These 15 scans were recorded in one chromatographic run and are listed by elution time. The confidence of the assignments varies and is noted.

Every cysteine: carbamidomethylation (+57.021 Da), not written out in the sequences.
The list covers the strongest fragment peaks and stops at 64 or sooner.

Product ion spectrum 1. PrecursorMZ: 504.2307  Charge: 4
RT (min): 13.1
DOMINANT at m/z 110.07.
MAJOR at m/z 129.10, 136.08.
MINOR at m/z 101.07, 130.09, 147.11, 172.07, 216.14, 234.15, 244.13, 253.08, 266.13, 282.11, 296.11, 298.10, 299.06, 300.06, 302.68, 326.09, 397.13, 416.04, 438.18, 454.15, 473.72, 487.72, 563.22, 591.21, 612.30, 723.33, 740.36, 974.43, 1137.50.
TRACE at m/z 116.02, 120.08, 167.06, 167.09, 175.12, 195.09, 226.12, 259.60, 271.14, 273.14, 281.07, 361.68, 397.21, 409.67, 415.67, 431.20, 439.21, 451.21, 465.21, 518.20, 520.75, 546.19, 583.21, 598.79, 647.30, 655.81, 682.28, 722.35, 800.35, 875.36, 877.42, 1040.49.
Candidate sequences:
1. [Formyl]-CHAGHLNGVYHQGGTYSK	0.85
What each peak is:
- 101.07: Q immonium
- 110.07: H immonium
- 129.10: y1-H2O+
- 130.09: y1-NH3+
- 136.08: Y immonium
- 147.11: y1+
- 167.09: internal GH-CO
- 172.07: internal NG
- 195.09: internal GH
- 216.14: y2-H2O+
- 234.15: y2+
- 266.13: internal HQ
- 271.14: internal NGV
- 296.11: b5++
- 298.10: a2+
- 326.09: b2+
- 361.68: y7-H2O++
- 397.13: b3+
- 397.21: y3+
- 409.67: b7++
- 438.18: b8++
- 439.21: y8++
- 454.15: b4+
- 487.72: b9++
- 520.75: y9++
- 563.22: a5+
- 591.21: b5+
- 598.79: y11++
- 612.30: y6+
- 647.30: y12-NH3++
- 655.81: y12++
- 722.35: y7-H2O+
- 723.33: y7-NH3+
- 740.36: y7+
- 800.35: b15-H2O++
- 875.36: b8+
- 877.42: y8+
- 974.43: b9+
- 1040.49: y9+
- 1137.50: b10+

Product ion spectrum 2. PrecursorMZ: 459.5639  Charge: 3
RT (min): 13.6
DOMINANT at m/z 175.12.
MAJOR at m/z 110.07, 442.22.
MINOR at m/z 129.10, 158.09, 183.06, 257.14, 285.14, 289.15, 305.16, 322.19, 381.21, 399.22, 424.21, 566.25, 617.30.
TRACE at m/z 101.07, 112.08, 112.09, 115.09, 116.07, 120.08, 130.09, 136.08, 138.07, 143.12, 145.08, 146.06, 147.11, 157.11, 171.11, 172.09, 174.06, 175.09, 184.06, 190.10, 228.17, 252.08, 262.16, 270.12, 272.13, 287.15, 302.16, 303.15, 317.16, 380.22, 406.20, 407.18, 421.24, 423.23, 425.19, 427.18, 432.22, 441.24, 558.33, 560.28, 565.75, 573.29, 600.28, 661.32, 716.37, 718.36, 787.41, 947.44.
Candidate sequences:
1. VKW[Oxidation]CAVGQQER	0.90
What each peak is:
- 101.07: Q immonium
- 112.09: R-NH3 immonium
- 157.11: y1-H2O+
- 158.09: y1-NH3+
- 175.12: y1+
- 228.17: b2+
- 432.22: y3+
- 560.28: y4+
- 566.25: y9-H2O++
- 600.28: y5-NH3+
- 617.30: y5+
- 661.32: b5+
- 716.37: y6+
- 787.41: y7+
- 947.44: y8+

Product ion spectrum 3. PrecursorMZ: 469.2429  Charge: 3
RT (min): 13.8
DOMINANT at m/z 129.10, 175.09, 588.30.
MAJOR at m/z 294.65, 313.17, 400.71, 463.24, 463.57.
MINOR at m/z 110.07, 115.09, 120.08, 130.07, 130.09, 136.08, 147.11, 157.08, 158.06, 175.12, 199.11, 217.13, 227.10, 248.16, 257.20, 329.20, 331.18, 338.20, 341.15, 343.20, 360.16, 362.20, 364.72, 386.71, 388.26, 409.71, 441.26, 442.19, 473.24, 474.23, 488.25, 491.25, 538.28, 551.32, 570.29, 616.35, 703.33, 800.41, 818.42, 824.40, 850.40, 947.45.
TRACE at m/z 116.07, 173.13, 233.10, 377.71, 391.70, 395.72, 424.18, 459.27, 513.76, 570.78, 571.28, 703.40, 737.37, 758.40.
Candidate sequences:
1. W[Oxidation]KKPFDPENTK	0.75
What each peak is:
- 116.07: y2-NH3++
- 120.08: F immonium
- 129.10: y1-H2O+
- 130.09: y1-NH3+
- 147.11: y1+
- 175.09: a1+
- 199.11: internal PE-CO
- 227.10: internal PE
- 248.16: y2+
- 257.20: internal KK
- 294.65: y5++
- 313.17: b2-H2O+
- 331.18: b2+
- 341.15: internal PEN
- 343.20: b5-H2O++
- 360.16: internal PFD
- 362.20: y3+
- 400.71: b6-H2O++
- 409.71: b6++
- 441.26: b3-H2O+
- 442.19: internal PENT
- 459.27: b3+
- 463.24: parent-H2O+++
- 463.57: parent-H2O+++ iso1
- 473.24: y4-H2O+
- 474.23: y8++
- 488.25: internal KPFD
- 491.25: y4+
- 513.76: b8-H2O++
- 538.28: y9++
- 570.29: y5-H2O+
- 570.78: b9-H2O++
- 571.28: y5-NH3+
- 588.30: y5+
- 703.33: y6+
- 703.40: b5+
- 800.41: b6-H2O+
- 818.42: b6+
- 850.40: y7+
- 947.45: y8+

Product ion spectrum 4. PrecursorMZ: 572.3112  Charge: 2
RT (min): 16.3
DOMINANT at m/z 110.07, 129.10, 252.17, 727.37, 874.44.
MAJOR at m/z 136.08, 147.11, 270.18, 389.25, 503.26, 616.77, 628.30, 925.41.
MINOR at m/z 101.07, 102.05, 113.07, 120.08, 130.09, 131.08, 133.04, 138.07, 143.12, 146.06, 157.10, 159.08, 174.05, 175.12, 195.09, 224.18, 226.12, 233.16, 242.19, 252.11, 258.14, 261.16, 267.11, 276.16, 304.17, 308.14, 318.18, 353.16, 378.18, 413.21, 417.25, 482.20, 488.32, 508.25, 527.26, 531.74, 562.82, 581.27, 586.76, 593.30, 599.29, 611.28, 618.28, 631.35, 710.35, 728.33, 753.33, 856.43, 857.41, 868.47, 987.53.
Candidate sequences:
1. [Formyl]-KLFVTNHEK	0.60
2. K[Formyl]LFVTNHEK	0.30
Same sequence; the site is what is uncertain.
What each peak is for the leading candidate:
- 102.05: E immonium
- 110.07: H immonium
- 120.08: F immonium
- 129.10: a1+
- 130.09: y1-NH3+
- 147.11: y1+
- 157.10: b1+
- 233.16: internal LF-CO
- 242.19: a2+
- 252.11: internal NH
- 252.17: b2-H2O+
- 258.14: y2-H2O+
- 261.16: internal LF
- 267.11: internal HE
- 270.18: b2+
- 276.16: y2+
- 353.16: internal TNH
- 389.25: a3+
- 413.21: y3+
- 417.25: b3+
- 482.20: internal TNHE
- 527.26: y4+
- 611.28: y5-NH3+
- 628.30: y5+
- 710.35: y6-NH3+
- 727.37: y6+
- 856.43: y7-H2O+
- 857.41: y7-NH3+
- 868.47: b7+
- 874.44: y7+
- 987.53: y8+

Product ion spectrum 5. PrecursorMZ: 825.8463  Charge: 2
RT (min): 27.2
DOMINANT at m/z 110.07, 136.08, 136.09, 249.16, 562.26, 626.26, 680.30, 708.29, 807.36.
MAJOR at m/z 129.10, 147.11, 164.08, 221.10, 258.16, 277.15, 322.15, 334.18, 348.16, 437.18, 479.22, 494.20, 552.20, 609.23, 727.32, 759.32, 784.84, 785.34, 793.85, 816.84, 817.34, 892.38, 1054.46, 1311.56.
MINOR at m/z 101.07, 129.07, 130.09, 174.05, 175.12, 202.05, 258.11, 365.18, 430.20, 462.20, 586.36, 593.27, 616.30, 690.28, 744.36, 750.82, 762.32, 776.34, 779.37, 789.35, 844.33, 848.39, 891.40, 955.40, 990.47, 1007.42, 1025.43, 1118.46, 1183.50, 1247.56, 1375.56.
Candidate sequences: no confident match

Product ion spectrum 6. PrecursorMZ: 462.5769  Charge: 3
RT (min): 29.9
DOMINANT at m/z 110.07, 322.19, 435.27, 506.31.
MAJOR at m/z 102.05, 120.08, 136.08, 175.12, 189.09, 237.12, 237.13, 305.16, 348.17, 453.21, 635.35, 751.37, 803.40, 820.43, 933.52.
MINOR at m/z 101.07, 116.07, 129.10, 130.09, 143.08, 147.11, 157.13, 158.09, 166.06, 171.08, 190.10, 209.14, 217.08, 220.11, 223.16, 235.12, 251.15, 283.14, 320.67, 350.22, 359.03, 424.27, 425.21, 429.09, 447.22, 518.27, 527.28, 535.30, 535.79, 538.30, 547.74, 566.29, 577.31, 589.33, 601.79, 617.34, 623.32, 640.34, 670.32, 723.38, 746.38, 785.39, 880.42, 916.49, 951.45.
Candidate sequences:
1. [Formyl]-STVHLGQEAIFR	0.60
2. S[Formyl]TVHLGQEAIFR	0.15
3. ST[Formyl]VHLGQEAIFR	0.10
Same sequence; the site is what is uncertain.
What each peak is for the leading candidate:
- 101.07: Q immonium
- 102.05: E immonium
- 110.07: H immonium
- 120.08: F immonium
- 158.09: y1-NH3+
- 175.12: y1+
- 189.09: a2+
- 209.14: internal VH-CO
- 217.08: b2+
- 223.16: internal HL-CO
- 237.13: internal VH
- 251.15: internal HL
- 305.16: y2-NH3+
- 322.19: y2+
- 350.22: internal VHL
- 425.21: a4+
- 435.27: y3+
- 453.21: b4+
- 506.31: y4+
- 527.28: y9-NH3++
- 535.79: y9++
- 538.30: a5+
- 566.29: b5+
- 617.34: y5-H2O+
- 623.32: b6+
- 635.35: y5+
- 723.38: a7+
- 746.38: y6-NH3+
- 751.37: b7+
- 803.40: y7-NH3+
- 820.43: y7+
- 880.42: b8+
- 916.49: y8-NH3+
- 933.52: y8+
- 951.45: b9+

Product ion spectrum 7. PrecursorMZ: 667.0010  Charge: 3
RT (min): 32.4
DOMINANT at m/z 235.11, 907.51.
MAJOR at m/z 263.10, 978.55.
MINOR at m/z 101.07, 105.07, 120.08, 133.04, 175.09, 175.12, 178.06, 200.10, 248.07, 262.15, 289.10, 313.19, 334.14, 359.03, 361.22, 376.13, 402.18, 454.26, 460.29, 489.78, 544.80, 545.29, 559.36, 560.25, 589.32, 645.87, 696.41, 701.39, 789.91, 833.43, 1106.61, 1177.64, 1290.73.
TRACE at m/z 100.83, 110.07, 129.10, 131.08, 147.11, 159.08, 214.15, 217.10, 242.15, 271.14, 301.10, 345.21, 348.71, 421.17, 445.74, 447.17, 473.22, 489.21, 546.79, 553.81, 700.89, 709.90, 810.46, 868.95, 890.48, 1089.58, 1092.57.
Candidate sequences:
1. DFASCQLAQAPNHVVVSR	0.75
What each peak is:
- 101.07: Q immonium
- 110.07: H immonium
- 120.08: F immonium
- 131.08: internal AS-CO
- 133.04: C(cam) immonium
- 159.08: internal AS
- 175.12: y1+
- 200.10: internal AQ
- 214.15: internal QL-CO
- 235.11: a2+
- 242.15: internal QL
- 248.07: internal SC
- 262.15: y2+
- 263.10: b2+
- 271.14: internal AQA
- 289.10: internal CQ
- 313.19: internal QLA
- 334.14: b3+
- 348.71: y6++
- 361.22: y3+
- 376.13: internal SCQ
- 402.18: internal CQL
- 421.17: b4+
- 445.74: y8-NH3++
- 447.17: internal ASCQ
- 454.26: y8++
- 460.29: y4+
- 473.22: internal CQLA
- 489.21: internal SCQL
- 489.78: y9++
- 544.80: y10-H2O++
- 545.29: y10-NH3++
- 553.81: y10++
- 559.36: y5+
- 589.32: y11++
- 645.87: y12++
- 696.41: y6+
- 700.89: y13-H2O++
- 701.39: y13-NH3++
- 709.90: y13++
- 789.91: y14++
- 810.46: y7+
- 833.43: y15++
- 868.95: y16++
- 890.48: y8-NH3+
- 907.51: y8+
- 978.55: y9+
- 1089.58: y10-NH3+
- 1106.61: y10+
- 1177.64: y11+
- 1290.73: y12+

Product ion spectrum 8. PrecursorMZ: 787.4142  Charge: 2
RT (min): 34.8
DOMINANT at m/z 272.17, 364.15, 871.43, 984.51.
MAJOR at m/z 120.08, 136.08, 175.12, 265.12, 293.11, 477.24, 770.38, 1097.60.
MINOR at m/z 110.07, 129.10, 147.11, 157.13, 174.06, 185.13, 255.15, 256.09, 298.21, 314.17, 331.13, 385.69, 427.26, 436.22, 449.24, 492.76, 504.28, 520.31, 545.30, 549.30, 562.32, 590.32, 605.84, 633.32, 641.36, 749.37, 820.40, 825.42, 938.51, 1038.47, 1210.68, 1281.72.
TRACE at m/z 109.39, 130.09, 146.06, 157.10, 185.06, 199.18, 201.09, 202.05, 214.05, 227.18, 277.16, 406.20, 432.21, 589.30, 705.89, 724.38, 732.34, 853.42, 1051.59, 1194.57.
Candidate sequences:
1. YEALLLTHETS[Formyl]IR	0.55
2. YEALLLTHET[Formyl]SIR	0.35
Same sequence; the site is what is uncertain.
What each peak is for the leading candidate:
- 110.07: H immonium
- 136.08: Y immonium
- 157.13: internal AL-CO
- 175.12: y1+
- 185.13: internal AL
- 199.18: internal LL-CO
- 201.09: internal EA
- 227.18: internal LL
- 265.12: a2+
- 293.11: b2+
- 298.21: internal ALL
- 314.17: internal EAL
- 364.15: b3+
- 385.69: y6++
- 427.26: internal EALL
- 436.22: y7++
- 449.24: a4+
- 477.24: b4+
- 492.76: y8++
- 504.28: y4+
- 549.30: y9++
- 562.32: a5+
- 590.32: b5+
- 605.84: y10++
- 633.32: y5+
- 641.36: y11++
- 705.89: y12++
- 770.38: y6+
- 853.42: y7-H2O+
- 871.43: y7+
- 984.51: y8+
- 1097.60: y9+
- 1210.68: y10+
- 1281.72: y11+

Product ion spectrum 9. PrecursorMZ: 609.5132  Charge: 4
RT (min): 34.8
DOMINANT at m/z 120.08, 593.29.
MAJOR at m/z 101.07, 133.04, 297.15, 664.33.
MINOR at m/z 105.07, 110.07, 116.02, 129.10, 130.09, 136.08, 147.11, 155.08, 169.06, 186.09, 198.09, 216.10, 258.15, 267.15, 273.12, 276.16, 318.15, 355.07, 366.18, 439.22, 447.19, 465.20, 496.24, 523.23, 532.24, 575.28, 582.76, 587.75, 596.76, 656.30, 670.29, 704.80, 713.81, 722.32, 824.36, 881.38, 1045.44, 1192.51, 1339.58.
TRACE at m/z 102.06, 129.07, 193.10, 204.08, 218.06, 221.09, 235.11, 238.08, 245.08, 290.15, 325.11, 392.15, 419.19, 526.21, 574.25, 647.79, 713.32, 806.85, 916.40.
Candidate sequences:
1. IN[Deamidated]HCKFDEFFSQGCAPGYEK	0.85
What each peak is:
- 101.07: Q immonium
- 102.06: E immonium
- 110.07: H immonium
- 120.08: F immonium
- 129.10: y1-H2O+
- 130.09: y1-NH3+
- 133.04: C(cam) immonium
- 136.08: Y immonium
- 147.11: y1+
- 155.08: internal PG
- 186.09: internal QG
- 193.10: internal GY-CO
- 198.09: internal SQ-H2O
- 216.10: internal SQ
- 218.06: internal GC
- 221.09: internal GY
- 235.11: internal FS
- 245.08: internal DE
- 258.15: y2-H2O+
- 273.12: internal SQG
- 276.16: y2+
- 297.15: y5++
- 318.15: internal PGY
- 366.18: b3+
- 392.15: internal FDE
- 439.22: y3+
- 447.19: internal PGYE
- 496.24: y4+
- 523.23: b8++
- 526.21: b4+
- 575.28: y5-H2O+
- 587.75: b9-H2O++
- 593.29: y5+
- 596.76: b9++
- 664.33: y6+
- 670.29: b10++
- 704.80: b11-H2O++
- 713.81: b11++
- 824.36: y7+
- 881.38: y8+
- 916.40: b7+
- 1045.44: b8+
- 1192.51: b9+
- 1339.58: b10+

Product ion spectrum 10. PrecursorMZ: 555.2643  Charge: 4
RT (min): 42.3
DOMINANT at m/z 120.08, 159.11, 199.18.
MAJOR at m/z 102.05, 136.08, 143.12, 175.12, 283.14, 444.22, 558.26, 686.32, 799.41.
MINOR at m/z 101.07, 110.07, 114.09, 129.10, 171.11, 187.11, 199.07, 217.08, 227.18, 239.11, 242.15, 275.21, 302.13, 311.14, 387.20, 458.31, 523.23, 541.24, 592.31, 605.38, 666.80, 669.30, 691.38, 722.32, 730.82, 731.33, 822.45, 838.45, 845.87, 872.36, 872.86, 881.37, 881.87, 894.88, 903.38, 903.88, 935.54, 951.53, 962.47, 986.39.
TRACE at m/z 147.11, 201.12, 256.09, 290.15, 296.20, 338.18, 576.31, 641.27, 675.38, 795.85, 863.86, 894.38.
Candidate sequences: unassigned

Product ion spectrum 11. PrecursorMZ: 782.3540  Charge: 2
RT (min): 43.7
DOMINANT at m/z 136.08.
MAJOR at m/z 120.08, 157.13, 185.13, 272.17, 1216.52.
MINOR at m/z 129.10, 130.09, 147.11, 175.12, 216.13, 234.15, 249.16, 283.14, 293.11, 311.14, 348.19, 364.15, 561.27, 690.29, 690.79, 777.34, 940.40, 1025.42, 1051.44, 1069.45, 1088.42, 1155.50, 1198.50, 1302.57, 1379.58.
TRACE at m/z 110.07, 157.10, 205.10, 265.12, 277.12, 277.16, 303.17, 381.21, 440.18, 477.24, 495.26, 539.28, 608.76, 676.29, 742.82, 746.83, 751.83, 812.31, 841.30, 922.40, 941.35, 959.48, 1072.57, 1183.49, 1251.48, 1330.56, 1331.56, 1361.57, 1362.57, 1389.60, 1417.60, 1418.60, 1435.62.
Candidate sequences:
1. ALYFEYTDGTFSK + a sodium ion in place of a proton (+21.982 Da) (site open)	0.90
What each peak is:
- 120.08: F immonium
- 129.10: y1-H2O+
- 130.09: y1-NH3+
- 136.08: Y immonium
- 147.11: y1+
- 157.13: a2+
- 185.13: b2+
- 216.13: y2-H2O+
- 234.15: y2+
- 249.16: internal LY-CO
- 265.12: internal YT
- 277.12: internal FE
- 277.16: internal LY
- 283.14: internal YF-CO
- 293.11: internal EY
- 311.14: internal YF
- 348.19: b3+
- 381.21: y3+
- 440.18: internal YFE
- 495.26: b4+
- 539.28: y5+
- 608.76: y10++
- 676.29: y6+
- 690.29: y11++
- 690.79: y11++ iso1
- 746.83: y12++
- 777.34: y7+
- 922.40: y8-H2O+
- 940.40: y8+
- 1025.42: b8+
- 1051.44: y9-H2O+
- 1069.45: y9+
- 1155.50: a10+
- 1183.49: b10+
- 1198.50: y10-H2O+
- 1216.52: y10+
- 1302.57: a11+
- 1330.56: b11+
- 1331.56: b11+ iso1
- 1361.57: y11-H2O+
- 1362.57: y11-H2O+ iso1
- 1379.58: y11+
- 1389.60: a12+
- 1417.60: b12+
- 1418.60: b12+ iso1

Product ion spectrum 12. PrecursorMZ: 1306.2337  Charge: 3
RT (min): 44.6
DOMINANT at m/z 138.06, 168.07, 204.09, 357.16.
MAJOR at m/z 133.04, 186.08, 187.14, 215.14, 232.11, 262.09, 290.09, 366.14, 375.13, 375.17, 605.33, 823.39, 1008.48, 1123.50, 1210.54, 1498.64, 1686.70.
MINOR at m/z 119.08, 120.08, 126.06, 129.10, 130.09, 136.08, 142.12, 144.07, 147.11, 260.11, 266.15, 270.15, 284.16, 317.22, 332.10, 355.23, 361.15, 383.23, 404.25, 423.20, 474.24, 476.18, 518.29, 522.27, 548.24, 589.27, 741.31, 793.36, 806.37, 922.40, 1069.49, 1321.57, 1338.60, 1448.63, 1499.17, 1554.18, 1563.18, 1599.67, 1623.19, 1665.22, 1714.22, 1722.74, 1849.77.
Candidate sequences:
1. ITCVDGFEVVEGHVSSTSYYSTCQSDGQW[Dioxidation]SNSGLK	0.90
What each peak is:
- 120.08: F immonium
- 129.10: y1-H2O+
- 130.09: y1-NH3+
- 133.04: C(cam) immonium
- 136.08: Y immonium
- 147.11: y1+
- 187.14: a2+
- 215.14: b2+
- 232.11: internal CV-CO
- 260.11: internal CV
- 262.09: internal TC
- 317.22: y3+
- 357.16: b3-H2O+
- 361.15: internal TCV
- 375.13: internal CVD
- 375.17: b3+
- 404.25: y4+
- 423.20: internal VEGH
- 474.24: b4+
- 476.18: internal TCVD
- 518.29: y5+
- 589.27: b5+
- 605.33: y6+
- 741.31: y13-NH3++
- 793.36: b7+
- 806.37: y7-NH3+
- 823.39: y7+
- 922.40: b8+
- 1008.48: y9+
- 1123.50: y10+
- 1210.54: y11+
- 1321.57: y12-NH3+
- 1338.60: y12+
- 1448.63: y26++
- 1498.64: y13+
- 1554.18: y28-NH3++
- 1599.67: y14+
- 1686.70: y15+
- 1849.77: y16+

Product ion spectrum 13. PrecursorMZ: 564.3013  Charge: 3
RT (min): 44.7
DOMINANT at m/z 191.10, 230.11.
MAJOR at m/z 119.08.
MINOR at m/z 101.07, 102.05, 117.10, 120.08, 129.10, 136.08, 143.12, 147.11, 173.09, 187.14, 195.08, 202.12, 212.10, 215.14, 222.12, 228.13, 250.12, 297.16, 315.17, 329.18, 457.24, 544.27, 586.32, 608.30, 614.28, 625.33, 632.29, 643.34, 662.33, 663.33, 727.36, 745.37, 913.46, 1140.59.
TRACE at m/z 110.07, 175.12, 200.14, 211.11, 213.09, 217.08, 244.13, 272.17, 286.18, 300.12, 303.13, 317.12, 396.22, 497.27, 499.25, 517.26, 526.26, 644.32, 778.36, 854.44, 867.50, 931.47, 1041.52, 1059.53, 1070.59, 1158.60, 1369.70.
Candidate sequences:
1. TQVQSVIDKASETLTA	0.90
What each peak is:
- 101.07: Q immonium
- 102.05: E immonium
- 173.09: y2-H2O+
- 187.14: internal TL-CO
- 191.10: y2+
- 200.14: internal KA
- 202.12: a2+
- 212.10: b2-H2O+
- 213.09: b2-NH3+
- 215.14: internal TL
- 217.08: internal SE
- 228.13: internal QV
- 230.11: b2+
- 244.13: internal DK
- 286.18: y3-H2O+
- 297.16: internal VQS-H2O
- 315.17: internal VQS
- 329.18: b3+
- 457.24: b4+
- 526.26: b5-H2O+
- 544.27: b5+
- 625.33: b6-H2O+
- 643.34: b6+
- 1070.59: b10+
- 1140.59: b11-NH3+
- 1369.70: b13-H2O+

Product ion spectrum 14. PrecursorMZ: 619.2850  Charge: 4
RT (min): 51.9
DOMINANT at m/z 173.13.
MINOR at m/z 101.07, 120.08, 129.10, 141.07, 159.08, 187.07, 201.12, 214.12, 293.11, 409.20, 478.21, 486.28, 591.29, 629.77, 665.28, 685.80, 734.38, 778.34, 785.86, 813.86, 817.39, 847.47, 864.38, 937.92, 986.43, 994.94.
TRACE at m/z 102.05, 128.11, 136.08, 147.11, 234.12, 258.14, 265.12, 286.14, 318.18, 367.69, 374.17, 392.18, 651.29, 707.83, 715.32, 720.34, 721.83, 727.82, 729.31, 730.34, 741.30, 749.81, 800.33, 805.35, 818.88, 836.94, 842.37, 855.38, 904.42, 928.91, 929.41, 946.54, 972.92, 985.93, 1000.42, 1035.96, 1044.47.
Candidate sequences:
1. SLGEVNFTATAEALQSPELCGNK with a calcium ion in place of two protons (+37.947 Da) (unlocalised)	0.90
What each peak is:
- 101.07: Q immonium
- 102.05: E immonium
- 120.08: F immonium
- 129.10: y1-H2O+
- 147.11: y1+
- 159.08: internal GE-CO
- 173.13: a2+
- 187.07: internal GE
- 201.12: b2+
- 214.12: internal VN
- 258.14: b3+
- 286.14: internal GEV
- 318.18: y3+
- 409.20: y7++
- 478.21: y4+
- 591.29: y5+
- 720.34: y6+
- 727.82: y13++
- 730.34: b7-NH3+
- 778.34: y14++
- 805.35: y15-NH3++
- 813.86: y15++
- 817.39: y7+
- 855.38: y16-H2O++
- 864.38: y16++
- 904.42: y8+
- 928.91: y17-H2O++
- 929.41: y17-NH3++
- 937.92: y17++
- 985.93: y18-H2O++
- 986.43: y18-NH3++
- 994.94: y18++
- 1035.96: y19-NH3++
- 1044.47: y19++

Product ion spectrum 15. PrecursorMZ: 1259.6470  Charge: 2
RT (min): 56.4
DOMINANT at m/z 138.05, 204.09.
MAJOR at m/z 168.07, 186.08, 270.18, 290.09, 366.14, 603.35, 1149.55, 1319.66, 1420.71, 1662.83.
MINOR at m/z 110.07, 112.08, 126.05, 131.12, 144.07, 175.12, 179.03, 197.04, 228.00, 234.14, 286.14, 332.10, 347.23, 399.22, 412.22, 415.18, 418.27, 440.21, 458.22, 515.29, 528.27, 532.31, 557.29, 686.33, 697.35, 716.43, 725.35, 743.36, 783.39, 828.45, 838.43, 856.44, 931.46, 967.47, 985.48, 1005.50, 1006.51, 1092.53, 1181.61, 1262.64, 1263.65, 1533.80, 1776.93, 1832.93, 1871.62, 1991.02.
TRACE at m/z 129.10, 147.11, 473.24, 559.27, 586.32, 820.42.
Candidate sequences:
1. IK[Formyl]EEGTGIELTGIGSCEIANALSK	0.65
2. [Formyl]-IKEEGTGIELTGIGSCEIANALSK	0.25
Same sequence; the site is what is uncertain.
What each peak is for the leading candidate:
- 129.10: y1-H2O+
- 147.11: y1+
- 234.14: y2+
- 270.18: b2+
- 286.14: internal K[Formyl]E
- 347.23: y3+
- 399.22: b3+
- 415.18: internal K[Formyl]EE
- 418.27: y4+
- 515.29: y5-NH3+
- 528.27: b4+
- 532.31: y5+
- 586.32: y6-NH3+
- 603.35: y6+
- 686.33: b6+
- 716.43: y7+
- 725.35: b7-H2O+
- 743.36: b7+
- 828.45: y8-NH3+
- 838.43: b8-H2O+
- 856.44: b8+
- 967.47: b9-H2O+
- 985.48: b9+
- 1005.50: y9+
- 1006.51: y9+ iso1
- 1092.53: y10+
- 1149.55: y11+
- 1181.61: b11-H2O+
- 1262.64: y12+
- 1263.65: y12+ iso1
- 1319.66: y13+
- 1420.71: y14+
- 1533.80: y15+
- 1662.83: y16+
- 1832.93: y18+
- 1991.02: y20+

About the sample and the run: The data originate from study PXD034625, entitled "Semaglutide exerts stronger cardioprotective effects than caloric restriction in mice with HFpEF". The specimen is from Mus musculus. Aged female mice were fed a high-fat diet with angiotensin II infusion to model HFpEF, then treated with semaglutide, vehicle or pair feeding, and compared with chow controls. Left ventricle and plasma proteomes were measured. Digested with trypsin. Frag. method: HCD.